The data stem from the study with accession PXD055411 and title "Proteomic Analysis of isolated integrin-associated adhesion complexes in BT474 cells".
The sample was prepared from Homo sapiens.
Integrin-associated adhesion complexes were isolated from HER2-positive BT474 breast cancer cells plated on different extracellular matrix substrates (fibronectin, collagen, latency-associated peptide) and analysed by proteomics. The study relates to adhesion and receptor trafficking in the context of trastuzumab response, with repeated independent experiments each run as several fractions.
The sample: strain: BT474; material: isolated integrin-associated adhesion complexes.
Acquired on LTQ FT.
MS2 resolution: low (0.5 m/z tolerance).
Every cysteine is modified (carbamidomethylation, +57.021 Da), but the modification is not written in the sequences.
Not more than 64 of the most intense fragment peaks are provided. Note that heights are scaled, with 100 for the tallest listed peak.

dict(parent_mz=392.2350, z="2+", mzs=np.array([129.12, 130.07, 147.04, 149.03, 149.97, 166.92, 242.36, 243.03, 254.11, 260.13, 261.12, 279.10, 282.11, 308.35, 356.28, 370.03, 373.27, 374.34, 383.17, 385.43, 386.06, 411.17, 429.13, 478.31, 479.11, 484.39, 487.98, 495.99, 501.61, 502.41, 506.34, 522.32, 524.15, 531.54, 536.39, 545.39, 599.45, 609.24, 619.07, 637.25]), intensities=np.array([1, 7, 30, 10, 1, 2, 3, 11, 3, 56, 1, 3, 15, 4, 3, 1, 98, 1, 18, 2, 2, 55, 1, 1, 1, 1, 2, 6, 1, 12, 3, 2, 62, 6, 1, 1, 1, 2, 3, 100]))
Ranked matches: {"IEPSPLK": "30%", "SPPLEIK": "15%"}
More than one peptide fits the precursor and some of the fragments.
What each peak is for the leading candidate: 147.04 y1 +K | 260.13 y2 +L | 243.03 b2 +IE | 524.15 b5 +PSP | 637.25 b6 +L | 130.07 y1-17 | 609.24 a6 | 383.17 parent-18(2+)